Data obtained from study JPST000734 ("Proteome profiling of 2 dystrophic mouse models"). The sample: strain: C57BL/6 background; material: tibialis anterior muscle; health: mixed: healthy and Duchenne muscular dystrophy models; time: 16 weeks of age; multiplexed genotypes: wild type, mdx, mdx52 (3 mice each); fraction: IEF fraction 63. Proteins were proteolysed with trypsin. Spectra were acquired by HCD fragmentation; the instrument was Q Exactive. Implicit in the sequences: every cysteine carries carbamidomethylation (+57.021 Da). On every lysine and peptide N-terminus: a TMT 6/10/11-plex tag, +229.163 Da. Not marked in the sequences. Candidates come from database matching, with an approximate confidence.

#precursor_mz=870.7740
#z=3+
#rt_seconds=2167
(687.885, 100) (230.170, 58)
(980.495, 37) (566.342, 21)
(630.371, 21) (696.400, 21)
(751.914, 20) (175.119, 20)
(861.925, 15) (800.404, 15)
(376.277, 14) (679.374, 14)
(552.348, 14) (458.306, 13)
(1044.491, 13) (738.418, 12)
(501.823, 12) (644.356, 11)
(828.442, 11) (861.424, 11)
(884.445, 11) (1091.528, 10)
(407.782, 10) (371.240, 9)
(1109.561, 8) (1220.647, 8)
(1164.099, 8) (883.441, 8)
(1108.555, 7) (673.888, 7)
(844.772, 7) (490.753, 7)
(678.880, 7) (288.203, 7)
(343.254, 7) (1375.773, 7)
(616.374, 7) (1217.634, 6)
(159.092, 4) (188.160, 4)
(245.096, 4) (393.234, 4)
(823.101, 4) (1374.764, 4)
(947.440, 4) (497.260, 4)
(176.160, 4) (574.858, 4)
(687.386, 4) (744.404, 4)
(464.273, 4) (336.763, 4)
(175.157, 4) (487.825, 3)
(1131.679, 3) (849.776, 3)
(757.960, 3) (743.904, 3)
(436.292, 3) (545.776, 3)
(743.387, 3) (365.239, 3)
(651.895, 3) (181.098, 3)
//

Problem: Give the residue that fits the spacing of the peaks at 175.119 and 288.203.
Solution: A gap of 113.084 fits leucine or isoleucine (L/I), residue mass 113.084.

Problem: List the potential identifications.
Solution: LKNTSEQDQPM(ox)GGWEM(ox)IR
Certainty: 0.98
Lower-ranked matches: -

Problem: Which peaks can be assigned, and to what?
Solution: 159.092 [immonium W], 175.119 [y1], 230.170 [whole tag], 288.203 [y2], 343.254 [b1], 371.240 [y3-CH4SO], 407.782 [b3 2+], 458.306 [b4 2+], 501.823 [b5 2+], 566.342 [b6 2+], 630.371 [b7 2+], 678.880 [b8-H2O 2+], 679.374 [b8-NH3 2+], 687.885 [b8 2+], 743.387 [y6-CH4SO], 751.914 [b9 2+], 800.404 [y7-CH4SO], 947.440 [y8-CH4SO], 1044.491 [y9-CH4SO], 1131.679 [b6], 1374.764 [b8], 1375.773 [b8 13C]

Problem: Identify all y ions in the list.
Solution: y1 and y2.

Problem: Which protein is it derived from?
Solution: Lamin-B1 (Lmnb1, P14733), residues 457 to 474.

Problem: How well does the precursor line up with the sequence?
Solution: The error is +0.7 ppm relative to the theoretical m/z of 870.7734.

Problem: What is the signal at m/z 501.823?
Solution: m/z 501.823 is assigned as b5 2+, that is, the first 5 residues (LKNTS), charge 2+.